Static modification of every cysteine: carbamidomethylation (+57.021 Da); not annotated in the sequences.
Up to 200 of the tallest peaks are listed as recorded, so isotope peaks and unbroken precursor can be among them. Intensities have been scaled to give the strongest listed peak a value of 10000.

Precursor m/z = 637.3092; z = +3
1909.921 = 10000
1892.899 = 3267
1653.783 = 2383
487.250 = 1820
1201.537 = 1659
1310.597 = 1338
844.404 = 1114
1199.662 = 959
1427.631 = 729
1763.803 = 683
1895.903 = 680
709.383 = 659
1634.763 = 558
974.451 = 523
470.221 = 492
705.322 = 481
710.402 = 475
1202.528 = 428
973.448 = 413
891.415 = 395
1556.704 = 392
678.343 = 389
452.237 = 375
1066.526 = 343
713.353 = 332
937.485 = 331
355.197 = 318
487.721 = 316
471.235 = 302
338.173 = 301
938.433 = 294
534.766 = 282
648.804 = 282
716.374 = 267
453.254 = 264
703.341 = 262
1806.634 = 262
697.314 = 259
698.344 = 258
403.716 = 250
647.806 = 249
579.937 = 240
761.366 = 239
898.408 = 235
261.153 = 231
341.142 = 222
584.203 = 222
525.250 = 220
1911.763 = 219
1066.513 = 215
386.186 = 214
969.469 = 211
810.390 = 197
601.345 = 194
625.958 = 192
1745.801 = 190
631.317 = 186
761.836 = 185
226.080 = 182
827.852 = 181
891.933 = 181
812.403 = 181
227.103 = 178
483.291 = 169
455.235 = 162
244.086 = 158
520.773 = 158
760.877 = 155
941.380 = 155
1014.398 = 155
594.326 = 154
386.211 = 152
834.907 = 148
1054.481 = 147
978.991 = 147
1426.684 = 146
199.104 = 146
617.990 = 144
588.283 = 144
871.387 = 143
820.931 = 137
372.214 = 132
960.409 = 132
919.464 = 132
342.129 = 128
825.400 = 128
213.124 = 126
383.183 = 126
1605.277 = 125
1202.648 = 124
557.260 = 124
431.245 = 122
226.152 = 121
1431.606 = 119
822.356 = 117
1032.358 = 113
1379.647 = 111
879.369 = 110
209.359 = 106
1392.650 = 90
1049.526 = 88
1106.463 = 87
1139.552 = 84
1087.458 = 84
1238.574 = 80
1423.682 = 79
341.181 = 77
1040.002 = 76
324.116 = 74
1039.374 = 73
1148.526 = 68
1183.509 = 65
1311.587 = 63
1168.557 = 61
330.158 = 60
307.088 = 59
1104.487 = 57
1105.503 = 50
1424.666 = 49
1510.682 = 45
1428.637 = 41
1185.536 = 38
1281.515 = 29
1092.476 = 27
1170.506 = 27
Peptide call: KEPKPEPMEEDLPENK
Reliability: 0.99
Not ruled out: -
Modified residues: none
Formula: C82H132N20O30S
Monoisotopic mass: 1908.9139 Da
Mass error: -4.2 ppm
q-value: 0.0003
Protein: Stress-induced-phosphoprotein 1 (Stip1, Q60864)
Organism: Mus musculus
Observed mass: 1908.906 Da
Marked peaks:
261.153,y2
338.173,b3-NH3
355.197,b3
403.716,b7 2+
470.221,y4-NH3
483.291,b4
487.250,y4
525.250,b9-NH3 2+
631.317,parent-H2O 3+
698.344,y6-NH3
703.341,b12-H2O 2+
705.322,y12-H2O 2+
709.383,b6
760.877,b13 2+
825.400,b14 2+
844.404,y7
891.415,y15 2+
919.464,b8-H2O
937.485,b8
973.448,y8
1066.526,b9
1087.458,y9-NH3
1104.487,y9
1183.509,y10-H2O
1201.537,y10
1310.597,b11
1423.682,b12
1427.631,y12
1428.637,y12 M+1
1634.763,y14-H2O
1745.801,b15-H2O
1763.803,b15
1909.921,parent

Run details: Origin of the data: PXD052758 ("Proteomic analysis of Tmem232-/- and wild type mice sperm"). organism=Mus musculus. The peptides result from digestion with trypsin. The data come from timsTOF Pro. Charge deconvolution was applied to those fragments whose charge was readable.